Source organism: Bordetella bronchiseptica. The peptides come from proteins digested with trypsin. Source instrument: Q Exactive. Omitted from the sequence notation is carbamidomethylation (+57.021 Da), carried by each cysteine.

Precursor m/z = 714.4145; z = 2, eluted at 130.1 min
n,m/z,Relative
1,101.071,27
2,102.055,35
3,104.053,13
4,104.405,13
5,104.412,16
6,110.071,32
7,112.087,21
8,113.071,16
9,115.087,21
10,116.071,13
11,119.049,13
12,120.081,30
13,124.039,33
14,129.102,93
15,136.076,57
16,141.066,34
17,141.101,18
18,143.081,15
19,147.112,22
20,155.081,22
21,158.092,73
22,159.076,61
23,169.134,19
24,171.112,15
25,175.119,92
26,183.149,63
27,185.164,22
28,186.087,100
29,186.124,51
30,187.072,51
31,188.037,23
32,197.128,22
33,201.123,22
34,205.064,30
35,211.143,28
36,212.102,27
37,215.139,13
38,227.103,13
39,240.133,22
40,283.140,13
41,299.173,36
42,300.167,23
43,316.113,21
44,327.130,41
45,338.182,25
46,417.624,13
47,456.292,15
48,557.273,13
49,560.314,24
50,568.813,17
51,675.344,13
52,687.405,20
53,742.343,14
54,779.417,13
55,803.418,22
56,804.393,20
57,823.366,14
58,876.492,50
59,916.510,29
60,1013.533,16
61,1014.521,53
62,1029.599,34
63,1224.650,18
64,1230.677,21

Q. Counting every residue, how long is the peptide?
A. Residue count: 13.

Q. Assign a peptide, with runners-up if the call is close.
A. GKNVLLVDDSIVR, probability 99%

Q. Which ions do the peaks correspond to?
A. R-NH3 immonium 112.087; y1-NH3 158.092; y1 175.119; b2 186.124; b3-NH3 283.140; b3 300.167; y4-H2O 456.292; b11-H2O²⁺ 568.813; y7 803.418; y8 916.510; y9 1029.599

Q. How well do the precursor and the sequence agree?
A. The expected m/z is 714.4145, making the error 0.0 ppm.